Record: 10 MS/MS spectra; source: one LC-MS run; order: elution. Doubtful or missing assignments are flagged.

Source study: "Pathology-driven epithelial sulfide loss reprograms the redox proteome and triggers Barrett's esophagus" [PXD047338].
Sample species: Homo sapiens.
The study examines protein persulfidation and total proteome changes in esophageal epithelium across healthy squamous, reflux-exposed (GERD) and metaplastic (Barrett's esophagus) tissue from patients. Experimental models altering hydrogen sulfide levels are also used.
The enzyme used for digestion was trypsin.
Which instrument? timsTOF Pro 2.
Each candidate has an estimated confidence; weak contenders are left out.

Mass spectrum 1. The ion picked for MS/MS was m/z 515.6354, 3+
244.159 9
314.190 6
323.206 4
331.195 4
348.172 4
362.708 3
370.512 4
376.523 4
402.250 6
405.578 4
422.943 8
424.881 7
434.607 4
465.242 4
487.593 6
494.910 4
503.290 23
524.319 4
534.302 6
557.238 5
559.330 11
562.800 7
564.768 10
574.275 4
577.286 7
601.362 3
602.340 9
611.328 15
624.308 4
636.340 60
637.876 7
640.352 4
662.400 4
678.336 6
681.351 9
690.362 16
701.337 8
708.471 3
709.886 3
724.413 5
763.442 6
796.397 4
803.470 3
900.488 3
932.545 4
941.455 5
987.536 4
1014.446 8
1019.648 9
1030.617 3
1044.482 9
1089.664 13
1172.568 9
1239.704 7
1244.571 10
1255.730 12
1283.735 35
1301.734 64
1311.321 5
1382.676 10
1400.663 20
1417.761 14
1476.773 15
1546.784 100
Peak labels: y2 (244.159) | y3 (331.195) | b6 (724.413) | b6^2 (362.708) | b10^2 (559.330) | b12 (1301.734) | b7-H2O (803.470) | b8-NH3 (932.545) | b12-H2O (1283.735)
Peptide: SRPQVRPKPAPSPK
Conf.: 0.85
Protein match: SH3 and PX domain-containing protein 2B (SH3PXD2B, A1X283); Residues whose order the peaks leave open: S1-R6, P7-A10, P13-K14

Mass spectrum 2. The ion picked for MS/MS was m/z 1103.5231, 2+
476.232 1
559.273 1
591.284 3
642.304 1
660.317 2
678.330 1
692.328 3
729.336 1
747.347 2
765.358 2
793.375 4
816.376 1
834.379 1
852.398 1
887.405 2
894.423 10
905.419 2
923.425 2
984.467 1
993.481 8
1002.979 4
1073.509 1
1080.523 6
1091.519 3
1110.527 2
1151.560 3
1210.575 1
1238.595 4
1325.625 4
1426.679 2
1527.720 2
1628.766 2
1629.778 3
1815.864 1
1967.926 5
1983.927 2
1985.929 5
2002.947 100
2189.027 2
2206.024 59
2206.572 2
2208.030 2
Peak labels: -
Peptide: no peptide assigned

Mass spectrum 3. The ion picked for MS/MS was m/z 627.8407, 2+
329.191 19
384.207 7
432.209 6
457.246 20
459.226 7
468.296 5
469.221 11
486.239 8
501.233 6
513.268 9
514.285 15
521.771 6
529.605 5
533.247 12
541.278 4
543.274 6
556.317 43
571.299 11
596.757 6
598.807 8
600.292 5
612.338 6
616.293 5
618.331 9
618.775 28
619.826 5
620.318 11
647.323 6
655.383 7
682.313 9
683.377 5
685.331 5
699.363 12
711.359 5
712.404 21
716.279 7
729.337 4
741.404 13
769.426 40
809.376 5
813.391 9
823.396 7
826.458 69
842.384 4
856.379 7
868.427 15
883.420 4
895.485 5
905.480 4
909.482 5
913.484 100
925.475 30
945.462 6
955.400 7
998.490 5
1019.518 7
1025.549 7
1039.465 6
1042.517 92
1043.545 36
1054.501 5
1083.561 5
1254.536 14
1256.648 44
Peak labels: -
Peptide: unknown

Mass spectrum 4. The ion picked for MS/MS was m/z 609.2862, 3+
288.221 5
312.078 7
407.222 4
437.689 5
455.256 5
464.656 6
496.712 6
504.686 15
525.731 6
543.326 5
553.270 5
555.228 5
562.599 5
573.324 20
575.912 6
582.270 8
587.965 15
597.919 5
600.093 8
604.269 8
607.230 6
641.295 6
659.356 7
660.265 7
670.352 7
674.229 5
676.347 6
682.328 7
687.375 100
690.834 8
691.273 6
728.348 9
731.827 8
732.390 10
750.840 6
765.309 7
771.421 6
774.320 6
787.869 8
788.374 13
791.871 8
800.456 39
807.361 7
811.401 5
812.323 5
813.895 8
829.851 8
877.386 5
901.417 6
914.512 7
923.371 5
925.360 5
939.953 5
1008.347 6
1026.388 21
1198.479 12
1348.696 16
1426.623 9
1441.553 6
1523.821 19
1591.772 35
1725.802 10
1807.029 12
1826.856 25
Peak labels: y6 (687.375) | y7 (800.456) | y8 (914.512) | y14 (1591.772) | b5 (607.230) | b9 (1026.388) | y6-NH3 (670.352) | y14-NH3^2 (787.869) | b9-H2O^2 (504.686) | y14-NH3^2 iso1 (788.374)
Peptide: SM[Oxidation]EDKGM[Oxidation]TNINDGLLR
Conf.: 0.90
Protein match: Inter-alpha-trypsin inhibitor heavy chain H3 (ITIH3, Q06033); Residues whose order the peaks leave open: S1-M2, E3-K5, G6-T8, N11-R16

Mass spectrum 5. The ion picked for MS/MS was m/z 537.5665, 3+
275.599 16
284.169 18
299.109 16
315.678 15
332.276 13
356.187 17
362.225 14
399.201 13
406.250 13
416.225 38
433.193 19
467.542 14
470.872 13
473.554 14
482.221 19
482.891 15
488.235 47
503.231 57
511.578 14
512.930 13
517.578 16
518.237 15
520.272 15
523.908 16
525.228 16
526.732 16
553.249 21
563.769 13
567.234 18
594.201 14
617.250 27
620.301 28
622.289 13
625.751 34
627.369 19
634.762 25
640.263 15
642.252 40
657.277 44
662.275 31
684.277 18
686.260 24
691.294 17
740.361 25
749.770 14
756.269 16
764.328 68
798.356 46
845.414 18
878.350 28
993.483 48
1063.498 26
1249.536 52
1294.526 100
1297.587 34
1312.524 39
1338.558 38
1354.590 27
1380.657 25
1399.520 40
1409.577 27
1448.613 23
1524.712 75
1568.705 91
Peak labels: -
Peptide: no confident match

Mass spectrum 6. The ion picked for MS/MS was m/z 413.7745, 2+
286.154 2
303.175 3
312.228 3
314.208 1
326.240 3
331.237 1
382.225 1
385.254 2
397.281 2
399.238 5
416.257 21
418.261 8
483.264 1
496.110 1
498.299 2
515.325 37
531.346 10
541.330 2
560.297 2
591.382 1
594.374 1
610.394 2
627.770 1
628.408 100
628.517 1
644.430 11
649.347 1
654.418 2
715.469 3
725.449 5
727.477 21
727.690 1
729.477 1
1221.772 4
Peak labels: y3 (303.175) | y4 (416.257) | y5 (515.325) | y6 (628.408) | y7 (727.477) | b3 (312.228) | y5-NH3 (498.299) | LVL internal (326.240)
Peptide: VVLVLAGR
Conf.: 0.95
Protein match: Large ribosomal subunit protein eL27 (RPL27, P61353); Residues whose order the peaks leave open: A6-R8

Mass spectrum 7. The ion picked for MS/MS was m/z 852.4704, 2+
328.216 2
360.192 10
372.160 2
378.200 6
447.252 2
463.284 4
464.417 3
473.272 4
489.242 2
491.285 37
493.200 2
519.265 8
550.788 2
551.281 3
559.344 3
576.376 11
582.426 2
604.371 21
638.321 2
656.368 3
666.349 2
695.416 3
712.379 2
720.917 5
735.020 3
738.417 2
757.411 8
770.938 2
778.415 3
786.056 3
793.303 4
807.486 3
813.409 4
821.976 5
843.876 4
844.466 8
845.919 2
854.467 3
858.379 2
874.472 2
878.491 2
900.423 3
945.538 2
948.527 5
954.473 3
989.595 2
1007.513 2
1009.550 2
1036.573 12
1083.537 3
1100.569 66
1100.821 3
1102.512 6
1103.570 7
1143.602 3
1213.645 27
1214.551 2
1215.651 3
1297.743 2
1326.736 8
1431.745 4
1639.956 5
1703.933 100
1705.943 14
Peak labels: y4 (519.265) | y7 (874.472) | y9 (1100.569) | y9^2 (550.788) | y10 (1213.645) | y11 (1326.736) | y13^2 (770.938) | b3 (378.200) | b4 (491.285) | b5 (604.371) | y9-CH4SO (1036.573) | y9-NH3 (1083.537) | b3-H2O (360.192) | b4-H2O (473.272) | a5 (576.376) | p (1703.933)
Peptide: YTIIIPENLKPQM[Oxidation]K
Conf.: 0.90
Protein match: Cytoplasmic aconitate hydratase (ACO1, P21399); Residues whose order the peaks leave open: T2-I3, P6-E7, N8-K10, P11-K14

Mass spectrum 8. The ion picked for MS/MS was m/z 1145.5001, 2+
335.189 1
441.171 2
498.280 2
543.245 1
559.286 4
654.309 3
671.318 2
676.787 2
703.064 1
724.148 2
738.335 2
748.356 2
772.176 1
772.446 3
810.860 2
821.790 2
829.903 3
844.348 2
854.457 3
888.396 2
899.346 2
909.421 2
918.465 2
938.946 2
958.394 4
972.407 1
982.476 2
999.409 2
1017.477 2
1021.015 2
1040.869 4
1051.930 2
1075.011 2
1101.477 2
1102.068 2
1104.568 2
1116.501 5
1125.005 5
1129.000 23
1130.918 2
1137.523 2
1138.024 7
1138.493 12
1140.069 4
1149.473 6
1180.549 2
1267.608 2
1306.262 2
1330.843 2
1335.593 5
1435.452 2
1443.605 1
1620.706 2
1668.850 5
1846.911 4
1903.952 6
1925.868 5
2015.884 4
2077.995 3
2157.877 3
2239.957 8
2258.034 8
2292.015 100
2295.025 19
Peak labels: -
Peptide: not identified

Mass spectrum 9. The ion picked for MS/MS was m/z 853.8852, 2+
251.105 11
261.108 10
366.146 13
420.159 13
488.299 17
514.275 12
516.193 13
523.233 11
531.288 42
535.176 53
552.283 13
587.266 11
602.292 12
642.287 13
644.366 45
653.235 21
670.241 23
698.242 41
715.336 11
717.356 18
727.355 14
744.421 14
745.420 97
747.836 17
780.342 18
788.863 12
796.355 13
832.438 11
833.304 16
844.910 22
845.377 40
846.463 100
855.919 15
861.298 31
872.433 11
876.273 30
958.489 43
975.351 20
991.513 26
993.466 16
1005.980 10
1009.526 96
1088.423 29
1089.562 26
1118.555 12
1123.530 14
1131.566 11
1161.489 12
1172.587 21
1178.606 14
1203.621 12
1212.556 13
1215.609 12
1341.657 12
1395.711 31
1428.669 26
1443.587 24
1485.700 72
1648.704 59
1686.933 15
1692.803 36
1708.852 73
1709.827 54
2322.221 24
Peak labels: -
Peptide: unassigned

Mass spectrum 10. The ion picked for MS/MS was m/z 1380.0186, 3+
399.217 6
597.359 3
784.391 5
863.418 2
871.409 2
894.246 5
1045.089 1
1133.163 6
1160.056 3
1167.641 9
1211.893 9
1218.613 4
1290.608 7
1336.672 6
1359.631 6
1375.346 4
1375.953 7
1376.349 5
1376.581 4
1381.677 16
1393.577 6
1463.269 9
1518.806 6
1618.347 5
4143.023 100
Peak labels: -
Peptide: no peptide assigned